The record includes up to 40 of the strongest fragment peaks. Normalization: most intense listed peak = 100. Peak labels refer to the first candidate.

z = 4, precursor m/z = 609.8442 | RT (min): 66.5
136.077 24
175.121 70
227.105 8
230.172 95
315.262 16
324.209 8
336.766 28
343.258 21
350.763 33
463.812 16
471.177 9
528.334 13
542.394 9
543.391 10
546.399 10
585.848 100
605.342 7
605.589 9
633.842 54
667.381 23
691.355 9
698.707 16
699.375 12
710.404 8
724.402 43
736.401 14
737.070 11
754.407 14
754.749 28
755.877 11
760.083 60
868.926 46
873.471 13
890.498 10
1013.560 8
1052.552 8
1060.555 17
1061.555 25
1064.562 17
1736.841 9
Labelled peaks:
175.121 → y1
324.209 → y3²⁺
890.498 → y5
633.842 → y8²⁺
691.355 → y9²⁺
755.877 → y10²⁺
1736.841 → y12
868.926 → y12²⁺
698.707 → y13³⁺
343.258 → b1
350.763 → b2²⁺
463.812 → b4²⁺
528.334 → b5²⁺
585.848 → b6²⁺
667.381 → b7²⁺
724.402 → b8²⁺
754.749 → b13³⁺
873.471 → y5-NH3
315.262 → a1
605.342 → precursor-H2O⁴⁺
605.589 → precursor-NH3⁴⁺
227.105 → internal PE
471.177 → internal PEED
136.077 → Imm-Y
230.172 → cleaved tag
Proposed peptides:
  [TMT6plex]-LK[TMT6plex]PEEDYNVNEK[TMT6plex]DR [99%]
Modifications: a TMT 6/10/11-plex tag on the N-terminus, a TMT 6/10/11-plex tag on K2 and a TMT 6/10/11-plex tag on K12
Molecular formula: C98[13C]12H177N24[15N]3O34
Monoisotopic mass: 2435.3265 Da
Mass error: +8.7 ppm
Explained intensity: 73%
Cleavages seen: 10 of 13
From protein: Protein translocase subunit SecA (secA, Q24MT3)
Species: Desulfitobacterium hafniense
Order taken from the database: P3-E4, N10-E11, K12-D13

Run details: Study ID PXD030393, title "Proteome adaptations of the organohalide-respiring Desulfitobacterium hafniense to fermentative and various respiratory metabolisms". Organism of origin: Desulfitobacterium hafniense DCB-2. Conditions of this sample: strain: DCB-2; material: cells; extract: OFF-Gel peptide fraction; fraction: 02. Cleavage enzyme: trypsin. The measurements used Orbitrap Fusion Lumos as the mass spectrometer and HCD for fragmentation.